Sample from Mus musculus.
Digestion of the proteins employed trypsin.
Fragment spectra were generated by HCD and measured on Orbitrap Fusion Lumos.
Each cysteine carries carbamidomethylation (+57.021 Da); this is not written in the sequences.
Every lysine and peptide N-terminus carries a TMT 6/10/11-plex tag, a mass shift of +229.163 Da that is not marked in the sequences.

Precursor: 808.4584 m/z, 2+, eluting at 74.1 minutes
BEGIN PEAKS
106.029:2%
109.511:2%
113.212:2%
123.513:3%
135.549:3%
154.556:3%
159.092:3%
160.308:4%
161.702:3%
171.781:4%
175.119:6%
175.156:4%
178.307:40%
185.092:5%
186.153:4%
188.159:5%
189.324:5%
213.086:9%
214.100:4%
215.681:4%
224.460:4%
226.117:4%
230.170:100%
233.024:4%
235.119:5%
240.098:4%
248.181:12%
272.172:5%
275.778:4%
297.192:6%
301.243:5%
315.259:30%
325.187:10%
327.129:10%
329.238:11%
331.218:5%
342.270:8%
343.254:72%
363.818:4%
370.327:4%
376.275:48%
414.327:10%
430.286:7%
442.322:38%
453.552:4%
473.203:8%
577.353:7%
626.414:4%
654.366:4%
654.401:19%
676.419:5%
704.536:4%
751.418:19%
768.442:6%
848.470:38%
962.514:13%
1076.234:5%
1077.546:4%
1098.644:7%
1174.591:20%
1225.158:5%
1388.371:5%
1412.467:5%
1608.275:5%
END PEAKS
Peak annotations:
185.092 → int(PD-CO)
213.086 → int(PD)
230.170 → whole tag
315.259 → a1
327.129 → int(PDN)
343.254 → b1
376.275 → y1
414.327 → a2
442.322 → b2
473.203 → int(PPYD)
654.366 → y3
654.401 → b4
751.418 → y4
768.442 → b5
848.470 → y5
962.514 → y6
1077.546 → y7
1174.591 → y8
Peptide: IVPDNPPYDK 0.99
PTMs: only the fixed ones; Elemental formula: C69[13C]8H120N14[15N]2O21; Calculated mass: 1614.9023 Da; Error: -0.0 ppm; Intensity explained: 64%; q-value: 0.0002; Protein: Ubiquitin-conjugating enzyme E2 L3 (Ube2l3, P68037); Taxon: Mus musculus; Neutral mass: 1614.902 Da; Cleavage: one end was not made by the enzyme; Order not fixed by the main ion series: Y8-D9